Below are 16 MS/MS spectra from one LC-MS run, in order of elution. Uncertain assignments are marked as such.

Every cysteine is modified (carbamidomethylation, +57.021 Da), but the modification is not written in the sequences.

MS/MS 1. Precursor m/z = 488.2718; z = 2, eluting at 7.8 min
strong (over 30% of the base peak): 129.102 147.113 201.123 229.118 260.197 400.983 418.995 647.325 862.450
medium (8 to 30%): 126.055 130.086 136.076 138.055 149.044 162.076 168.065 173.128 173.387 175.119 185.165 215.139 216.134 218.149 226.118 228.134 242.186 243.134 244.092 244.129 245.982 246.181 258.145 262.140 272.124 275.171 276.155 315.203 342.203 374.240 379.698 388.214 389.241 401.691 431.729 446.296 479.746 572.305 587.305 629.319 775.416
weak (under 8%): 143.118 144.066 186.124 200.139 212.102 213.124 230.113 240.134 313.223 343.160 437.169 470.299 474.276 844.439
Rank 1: none found

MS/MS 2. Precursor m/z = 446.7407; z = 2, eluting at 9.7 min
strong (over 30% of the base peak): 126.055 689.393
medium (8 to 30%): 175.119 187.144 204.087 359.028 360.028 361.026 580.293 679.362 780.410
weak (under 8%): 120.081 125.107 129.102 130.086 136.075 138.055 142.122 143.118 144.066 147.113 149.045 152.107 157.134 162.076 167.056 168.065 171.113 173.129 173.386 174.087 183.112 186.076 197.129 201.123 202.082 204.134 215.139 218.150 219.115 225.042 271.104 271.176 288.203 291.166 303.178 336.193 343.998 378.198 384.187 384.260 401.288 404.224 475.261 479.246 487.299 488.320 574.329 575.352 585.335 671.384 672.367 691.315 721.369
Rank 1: KPSTTSSGK (prob. 90%); else MASNSLLR via the M+1 peak (prob. 5%)
Different peptides fit this precursor.
Share of listed intensity explained: 8%
Backbone bonds with an ion: 6 of 8
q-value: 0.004
Peak annotations (first sequence):
- y1, 147.113
- y2, 204.134
- y3, 291.166
- y4, 378.198
- y5, 479.246
- y6, 580.293
- y1-H2O, 129.102
- y1-NH3, 130.086

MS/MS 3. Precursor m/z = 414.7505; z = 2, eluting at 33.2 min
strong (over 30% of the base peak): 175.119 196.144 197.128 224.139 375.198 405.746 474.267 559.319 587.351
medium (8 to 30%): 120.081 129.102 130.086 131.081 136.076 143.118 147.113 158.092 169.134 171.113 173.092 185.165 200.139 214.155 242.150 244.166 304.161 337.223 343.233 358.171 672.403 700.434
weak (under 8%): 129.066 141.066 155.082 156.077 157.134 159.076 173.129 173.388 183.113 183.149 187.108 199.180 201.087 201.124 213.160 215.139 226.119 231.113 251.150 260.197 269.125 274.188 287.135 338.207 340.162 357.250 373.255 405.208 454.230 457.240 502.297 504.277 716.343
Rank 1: unknown

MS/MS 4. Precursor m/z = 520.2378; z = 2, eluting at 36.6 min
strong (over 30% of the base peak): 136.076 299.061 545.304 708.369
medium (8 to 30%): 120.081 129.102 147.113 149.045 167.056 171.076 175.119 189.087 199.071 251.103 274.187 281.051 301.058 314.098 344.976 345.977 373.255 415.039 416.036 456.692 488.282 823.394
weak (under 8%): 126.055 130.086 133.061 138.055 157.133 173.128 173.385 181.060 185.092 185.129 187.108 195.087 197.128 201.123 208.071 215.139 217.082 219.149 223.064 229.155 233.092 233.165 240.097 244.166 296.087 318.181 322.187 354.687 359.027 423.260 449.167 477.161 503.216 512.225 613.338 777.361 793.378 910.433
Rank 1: ESDYGDVVR (prob. 99%)
Share of listed intensity explained: 48%
Backbone bonds with an ion: 8 of 8
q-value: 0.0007
Peak annotations:
- y1, 175.119
- y2, 274.187
- y3, 373.255
- y4, 488.282
- y5, 545.304
- y6, 708.369
- y6²⁺, 354.687
- y7, 823.394
- y8, 910.433
- b2, 217.082
- b2-H2O, 199.071
- b3-H2O, 314.098
- b4-H2O, 477.161
- a2, 189.087
- Imm-Y, 136.076

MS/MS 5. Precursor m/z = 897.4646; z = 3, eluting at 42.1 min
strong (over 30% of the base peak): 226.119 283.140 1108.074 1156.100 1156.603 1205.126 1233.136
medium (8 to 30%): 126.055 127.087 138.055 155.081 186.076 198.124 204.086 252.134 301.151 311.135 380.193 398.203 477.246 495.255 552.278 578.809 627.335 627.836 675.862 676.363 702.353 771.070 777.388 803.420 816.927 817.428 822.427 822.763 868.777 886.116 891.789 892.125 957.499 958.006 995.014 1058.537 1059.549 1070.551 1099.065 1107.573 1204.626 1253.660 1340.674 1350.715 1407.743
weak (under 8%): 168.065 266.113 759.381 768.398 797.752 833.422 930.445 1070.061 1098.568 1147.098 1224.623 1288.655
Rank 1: none found

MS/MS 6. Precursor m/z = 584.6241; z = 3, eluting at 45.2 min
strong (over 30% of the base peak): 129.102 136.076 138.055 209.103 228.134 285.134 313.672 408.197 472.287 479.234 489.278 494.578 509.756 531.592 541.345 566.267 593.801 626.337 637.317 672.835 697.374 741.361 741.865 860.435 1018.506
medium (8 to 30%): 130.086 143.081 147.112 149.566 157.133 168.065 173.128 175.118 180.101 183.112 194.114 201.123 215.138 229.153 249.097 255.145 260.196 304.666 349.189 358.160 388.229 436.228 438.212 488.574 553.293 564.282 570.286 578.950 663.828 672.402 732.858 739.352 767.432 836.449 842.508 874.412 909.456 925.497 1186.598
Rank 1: [Carbamyl]-VQHASPAGTYAHTVNR (prob. 85%)
Share of listed intensity explained: 61%
Backbone bonds with an ion: 12 of 15
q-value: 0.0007
Peak annotations:
- y1, 175.118
- y3, 388.229
- y4, 489.278
- y5, 626.337
- y5²⁺, 313.672
- y6, 697.374
- y6²⁺, 349.189
- y7, 860.435
- y9, 1018.506
- y9²⁺, 509.756
- y11, 1186.598
- y11²⁺, 593.801
- y12²⁺, 637.317
- y13²⁺, 672.835
- y14²⁺, 741.361
- y14³⁺, 494.578
- b1, 143.081
- b3, 408.197
- b4, 479.234
- b5, 566.267
- y5-H2O²⁺, 304.666
- y13-H2O²⁺, 663.828
- y14-NH3²⁺, 732.858
- b9-H2O, 874.412
- parent-NH3³⁺, 578.950
- TV-CO internal, 173.128
- TV-H2O internal, 183.112
- TV internal, 201.123
- HA internal, 209.103
- Imm-Y, 136.076
- y14²⁺ isotope, 741.865

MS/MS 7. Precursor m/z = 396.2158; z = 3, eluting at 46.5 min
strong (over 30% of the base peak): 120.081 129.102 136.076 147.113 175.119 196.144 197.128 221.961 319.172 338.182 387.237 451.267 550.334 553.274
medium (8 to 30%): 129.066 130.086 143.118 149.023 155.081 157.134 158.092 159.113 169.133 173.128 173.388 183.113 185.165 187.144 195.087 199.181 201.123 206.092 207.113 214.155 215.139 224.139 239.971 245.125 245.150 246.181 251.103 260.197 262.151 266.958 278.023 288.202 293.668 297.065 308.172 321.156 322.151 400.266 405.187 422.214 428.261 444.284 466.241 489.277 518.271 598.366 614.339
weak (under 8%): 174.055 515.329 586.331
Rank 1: QVHGIVSFGSR (prob. 99%)
Share of listed intensity explained: 25%
Backbone bonds with an ion: 6 of 10
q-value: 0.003
Peak annotations:
- y1, 175.119
- y2, 262.151
- y3, 319.172
- y4, 466.241
- y5, 553.274
- b4, 422.214
- y1-NH3, 158.092
- y2-NH3, 245.125
- b4-NH3, 405.187
- b5-NH3, 518.271
- HGI internal, 308.172
- Imm-F, 120.081

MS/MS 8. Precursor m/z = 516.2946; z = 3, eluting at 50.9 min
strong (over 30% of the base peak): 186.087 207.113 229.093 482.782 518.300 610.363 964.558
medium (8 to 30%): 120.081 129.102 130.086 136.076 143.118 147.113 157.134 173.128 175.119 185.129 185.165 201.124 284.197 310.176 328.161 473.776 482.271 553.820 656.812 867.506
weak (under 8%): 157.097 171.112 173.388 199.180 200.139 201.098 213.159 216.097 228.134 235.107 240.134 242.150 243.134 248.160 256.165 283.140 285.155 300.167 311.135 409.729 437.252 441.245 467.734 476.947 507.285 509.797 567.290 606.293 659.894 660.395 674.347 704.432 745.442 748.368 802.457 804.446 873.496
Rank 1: [Carbamyl]-GQVLAAPGSIKPHTK (prob. 80%)
Peak annotations:
- y1, 147.113
- y2, 248.160
- y4, 482.271
- y5, 610.363
- y8, 867.506
- y9, 964.558
- y9²⁺, 482.782
- y10²⁺, 518.300
- y11²⁺, 553.820
- y13²⁺, 659.894
- b2, 229.093
- b3, 328.161
- b4, 441.245
- y1-H2O, 129.102
- y1-NH3, 130.086
- y9-H2O²⁺, 473.776
- b3-NH3, 311.135
- a2, 201.098
- a3, 300.167
- LA-CO internal, 157.134
- SI-CO internal, 173.128
- LA internal, 185.129
- VL-CO internal, 185.165
- QV-CO internal, 200.139
- SI internal, 201.124
- VL internal, 213.159
- QV internal, 228.134
- AAP internal, 240.134
- LAA internal, 256.165
- VLA internal, 284.197
- y13²⁺ isotope, 660.395

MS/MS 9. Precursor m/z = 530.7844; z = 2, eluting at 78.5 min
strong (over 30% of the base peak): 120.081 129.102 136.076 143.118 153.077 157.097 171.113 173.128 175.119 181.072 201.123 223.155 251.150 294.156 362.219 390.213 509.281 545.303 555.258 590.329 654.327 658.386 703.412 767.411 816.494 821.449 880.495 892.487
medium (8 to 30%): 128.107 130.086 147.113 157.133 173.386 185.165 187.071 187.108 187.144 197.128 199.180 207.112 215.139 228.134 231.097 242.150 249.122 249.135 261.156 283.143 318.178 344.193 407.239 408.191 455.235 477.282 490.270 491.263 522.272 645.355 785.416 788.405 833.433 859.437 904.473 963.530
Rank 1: [Carbamyl]-HLIVFM[Oxidation]NK (prob. 90%)
Share of listed intensity explained: 41%
Backbone bonds with an ion: 7 of 7
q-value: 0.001
Peak annotations:
- y1, 147.113
- y2, 261.156
- y3, 408.191
- y4, 555.258
- y5, 654.327
- y6, 767.411
- y7, 880.495
- b1, 181.072
- b2, 294.156
- b3, 407.239
- y1-H2O, 129.102
- y1-NH3, 130.086
- y3-CH4SO, 344.193
- y4-CH4SO, 491.263
- y5-CH4SO, 590.329
- y6-CH4SO, 703.412
- y7-CH4SO, 816.494
- a1, 153.077
- parent-NH3²⁺, 522.272
- Imm-F, 120.081

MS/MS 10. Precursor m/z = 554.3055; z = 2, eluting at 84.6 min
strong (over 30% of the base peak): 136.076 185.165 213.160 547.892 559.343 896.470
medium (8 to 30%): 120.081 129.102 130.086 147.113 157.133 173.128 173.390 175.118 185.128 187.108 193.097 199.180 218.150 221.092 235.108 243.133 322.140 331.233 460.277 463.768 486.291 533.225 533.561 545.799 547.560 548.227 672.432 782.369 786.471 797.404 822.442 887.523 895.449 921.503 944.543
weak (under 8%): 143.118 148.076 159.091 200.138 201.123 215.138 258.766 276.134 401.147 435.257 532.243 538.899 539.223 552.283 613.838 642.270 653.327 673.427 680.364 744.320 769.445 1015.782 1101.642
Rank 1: no peptide assigned

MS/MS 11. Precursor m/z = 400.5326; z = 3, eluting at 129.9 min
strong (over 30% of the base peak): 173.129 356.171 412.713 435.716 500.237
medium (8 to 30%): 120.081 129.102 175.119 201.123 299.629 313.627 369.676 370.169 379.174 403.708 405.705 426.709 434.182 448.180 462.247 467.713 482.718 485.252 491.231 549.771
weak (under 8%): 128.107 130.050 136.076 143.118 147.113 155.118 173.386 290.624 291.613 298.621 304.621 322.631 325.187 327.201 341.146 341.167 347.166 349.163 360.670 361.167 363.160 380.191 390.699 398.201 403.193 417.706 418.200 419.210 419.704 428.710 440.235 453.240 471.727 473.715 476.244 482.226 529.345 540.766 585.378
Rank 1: no peptide assigned

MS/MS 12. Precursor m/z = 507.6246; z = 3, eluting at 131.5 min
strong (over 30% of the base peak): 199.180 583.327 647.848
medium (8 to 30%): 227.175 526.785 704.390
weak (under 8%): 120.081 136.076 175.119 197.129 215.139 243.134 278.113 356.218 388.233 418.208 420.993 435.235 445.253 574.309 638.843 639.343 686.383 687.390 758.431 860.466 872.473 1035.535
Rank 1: ILEQLVRFIM[Oxidation]SR (prob. 25%); else LLT[HexNAc]TEKERSIK (prob. 5%)
Different peptides fit this precursor.
Peak annotations (first sequence):
- y1, 175.119
- y9²⁺, 583.327
- y10²⁺, 647.848
- y11²⁺, 704.390
- b2, 227.175
- b3, 356.218
- y10-H2O²⁺, 638.843
- a2, 199.180
- LE-CO internal, 215.139
- LE internal, 243.134
- Imm-F, 120.081
- y10-H2O²⁺ isotope, 639.343

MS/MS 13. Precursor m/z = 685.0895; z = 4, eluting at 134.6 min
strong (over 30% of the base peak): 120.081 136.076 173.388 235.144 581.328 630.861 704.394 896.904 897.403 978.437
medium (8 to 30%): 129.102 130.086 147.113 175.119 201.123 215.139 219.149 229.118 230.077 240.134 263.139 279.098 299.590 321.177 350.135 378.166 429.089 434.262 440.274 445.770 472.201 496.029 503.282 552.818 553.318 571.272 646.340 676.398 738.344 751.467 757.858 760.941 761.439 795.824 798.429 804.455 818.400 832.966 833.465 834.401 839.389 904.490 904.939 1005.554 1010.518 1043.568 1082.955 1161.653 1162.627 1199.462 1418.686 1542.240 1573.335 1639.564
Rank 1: N[Deamidated]NLEVEDEEGSLFVGVDTIHVHKR (prob. 50%); else NN[Deamidated]LEVEDEEGSLFVGVDTIHVHKR (prob. 45%)
Localization is not certain.
Peak annotations (first sequence):
- y1, 175.119
- y3, 440.274
- y5, 676.398
- y7²⁺, 445.770
- y8, 1005.554
- y8²⁺, 503.282
- y9²⁺, 552.818
- y10, 1161.653
- y10²⁺, 581.328
- y11²⁺, 630.861
- y12²⁺, 704.394
- y13²⁺, 760.941
- y14²⁺, 804.455
- y15²⁺, 832.966
- b2, 230.077
- b4, 472.201
- b5, 571.272
- y18-H2O²⁺, 1010.518
- b11-H2O, 1199.462
- Imm-F, 120.081
- y9²⁺ isotope, 553.318
- y13²⁺ isotope, 761.439
- y15²⁺ isotope, 833.465

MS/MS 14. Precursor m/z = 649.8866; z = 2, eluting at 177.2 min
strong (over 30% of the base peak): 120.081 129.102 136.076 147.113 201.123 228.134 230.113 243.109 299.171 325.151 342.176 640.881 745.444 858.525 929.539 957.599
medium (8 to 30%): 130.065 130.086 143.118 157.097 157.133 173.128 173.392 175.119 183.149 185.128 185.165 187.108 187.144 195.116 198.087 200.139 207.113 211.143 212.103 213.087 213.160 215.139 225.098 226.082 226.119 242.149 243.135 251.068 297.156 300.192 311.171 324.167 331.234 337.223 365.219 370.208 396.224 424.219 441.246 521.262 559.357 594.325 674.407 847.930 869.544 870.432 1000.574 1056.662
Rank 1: QNVVLATIE[Methyl]GLK (prob. 45%)
Peak annotations:
- y1, 147.113
- y6, 674.407
- y7, 745.444
- y8, 858.525
- y9, 957.599
- y10, 1056.662
- b2, 243.109
- b3, 342.176
- b4, 441.246
- y1-H2O, 129.102
- y1-NH3, 130.086
- y3-NH3, 300.192
- b2-H2O, 225.098
- b2-NH3, 226.082
- b3-H2O, 324.167
- b3-NH3, 325.151
- b4-NH3, 424.219
- parent-H2O²⁺, 640.881

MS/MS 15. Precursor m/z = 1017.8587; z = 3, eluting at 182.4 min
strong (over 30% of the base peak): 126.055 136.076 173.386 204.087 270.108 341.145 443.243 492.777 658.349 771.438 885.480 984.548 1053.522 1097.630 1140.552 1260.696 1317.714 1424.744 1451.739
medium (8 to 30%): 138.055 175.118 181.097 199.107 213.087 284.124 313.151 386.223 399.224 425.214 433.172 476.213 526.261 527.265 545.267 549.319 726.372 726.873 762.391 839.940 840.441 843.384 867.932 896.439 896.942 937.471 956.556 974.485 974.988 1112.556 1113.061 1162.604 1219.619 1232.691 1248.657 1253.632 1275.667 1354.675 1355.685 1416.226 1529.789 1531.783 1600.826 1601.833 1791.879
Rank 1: RSDSVILNVLYGPDAPTISPLN[HexNAc]TSYR (prob. 90%)
Share of listed intensity explained: 78%
Backbone bonds with an ion: 18 of 25
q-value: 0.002
Peak annotations:
- y1, 175.118
- y3, 425.214
- y4, 526.261
- y5, 843.384
- y7, 1053.522
- y7²⁺, 527.265
- y8, 1140.552
- y9, 1253.632
- y10, 1354.675
- y11, 1451.739
- y11²⁺, 726.372
- y14²⁺, 867.932
- y15, 1791.879
- y15²⁺, 896.439
- b5, 545.267
- b6, 658.349
- b7, 771.438
- b7²⁺, 386.223
- b8, 885.480
- b8²⁺, 443.243
- b9, 984.548
- b9²⁺, 492.777
- b10, 1097.630
- b10²⁺, 549.319
- b11, 1260.696
- b12, 1317.714
- b14, 1529.789
- b15, 1600.826
- b16-H2O²⁺, 840.441
- a9, 956.556
- a11, 1232.691
- PT-H2O internal, 181.097
- PT internal, 199.107
- PD internal, 213.087
- GPD internal, 270.108
- PDA internal, 284.124
- GPDA internal, 341.145
- PTIS internal, 399.224
- YGPD internal, 433.172
- Imm-Y, 136.076
- y11²⁺ isotope, 726.873
- y15²⁺ isotope, 896.942
- y10 isotope, 1355.685
- b15 isotope, 1601.833

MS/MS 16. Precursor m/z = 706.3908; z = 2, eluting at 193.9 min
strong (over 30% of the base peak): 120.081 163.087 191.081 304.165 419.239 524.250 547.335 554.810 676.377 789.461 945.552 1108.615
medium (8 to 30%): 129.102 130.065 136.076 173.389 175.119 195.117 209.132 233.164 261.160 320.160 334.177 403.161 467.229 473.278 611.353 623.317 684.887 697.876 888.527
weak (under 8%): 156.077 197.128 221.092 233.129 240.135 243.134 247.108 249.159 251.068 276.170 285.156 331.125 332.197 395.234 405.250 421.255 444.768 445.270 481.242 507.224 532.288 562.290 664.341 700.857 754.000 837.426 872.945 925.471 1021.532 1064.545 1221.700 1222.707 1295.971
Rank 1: [Carbamyl]-FIYGVLEKPFR (prob. 90%)
Share of listed intensity explained: 78%
Backbone bonds with an ion: 9 of 10
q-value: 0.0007
Peak annotations:
- y1, 175.119
- y3, 419.239
- y4, 547.335
- y5, 676.377
- y6, 789.461
- y6²⁺, 395.234
- y7, 888.527
- y7²⁺, 444.768
- y8, 945.552
- y8²⁺, 473.278
- y9, 1108.615
- y9²⁺, 554.810
- y10, 1221.700
- y10²⁺, 611.353
- b1, 191.081
- b2, 304.165
- b3, 467.229
- b4, 524.250
- b5, 623.317
- a1, 163.087
- a2, 276.170
- parent-NH3²⁺, 697.876
- YG internal, 221.092
- LE internal, 243.134
- YGV internal, 320.160
- IYG internal, 334.177
- Imm-F, 120.081
- Imm-Y, 136.076
- y7²⁺ isotope, 445.270
- y10 isotope, 1222.707

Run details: Sample details: organism: human gut microbiota; material: fecal microbes (stool). Protease for the digest: trypsin. Acquisition details: instrument Orbitrap Fusion, fragmentation HCD.